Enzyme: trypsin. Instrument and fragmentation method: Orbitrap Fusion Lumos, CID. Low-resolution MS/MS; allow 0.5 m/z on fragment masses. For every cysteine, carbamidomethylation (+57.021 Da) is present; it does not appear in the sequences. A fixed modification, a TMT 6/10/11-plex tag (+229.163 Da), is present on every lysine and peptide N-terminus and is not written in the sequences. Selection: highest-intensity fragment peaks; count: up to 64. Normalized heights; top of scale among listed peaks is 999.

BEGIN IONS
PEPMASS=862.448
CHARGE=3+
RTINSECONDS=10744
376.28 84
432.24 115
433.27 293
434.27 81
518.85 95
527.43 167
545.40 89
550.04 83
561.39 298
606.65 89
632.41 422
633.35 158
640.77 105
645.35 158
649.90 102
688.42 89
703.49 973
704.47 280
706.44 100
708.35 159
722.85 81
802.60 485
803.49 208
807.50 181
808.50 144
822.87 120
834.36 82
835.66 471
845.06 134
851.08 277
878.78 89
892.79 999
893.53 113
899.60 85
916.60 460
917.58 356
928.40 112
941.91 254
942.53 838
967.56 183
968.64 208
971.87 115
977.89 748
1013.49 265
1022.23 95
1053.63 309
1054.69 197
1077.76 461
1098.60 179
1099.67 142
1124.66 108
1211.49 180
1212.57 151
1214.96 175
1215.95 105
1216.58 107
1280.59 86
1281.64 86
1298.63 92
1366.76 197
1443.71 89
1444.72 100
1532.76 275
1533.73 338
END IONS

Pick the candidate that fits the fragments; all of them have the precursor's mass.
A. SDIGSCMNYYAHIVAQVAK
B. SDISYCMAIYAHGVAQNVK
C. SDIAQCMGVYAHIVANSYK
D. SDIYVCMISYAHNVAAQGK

The peptide is SDIYVCMISYAHNVAAQGK (D).

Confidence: firm, 99%
Labelled peaks: 892.79 b13++, 703.49 y5, 977.89 b15++, 802.60 y6, 835.66 b12++, 1077.76 y17++, 916.60 y7, 632.41 y4, 1053.63 y8, 561.39 y3, 433.27 y2, 704.47 y5 iso1, 1532.76 b11, 1013.49 b16++, 941.91 b14++, 968.64 b15-H2O++, 803.49 y6 iso1, 1054.69 y8 iso1, 967.56 b6, 807.50 b5, 1098.60 b7, 527.43 y8++ or b3-H2O, 708.35 b4, 633.35 y4 iso1, 1099.67 b7 iso1, 432.24 b2, 1124.66 y9, 649.90 b9++, 1444.72 b10-H2O iso1, 1298.63 b9, 1443.71 b10-H2O, 545.40 b3, 899.60 y7-NH3, 376.28 y1, 434.27 y2 iso1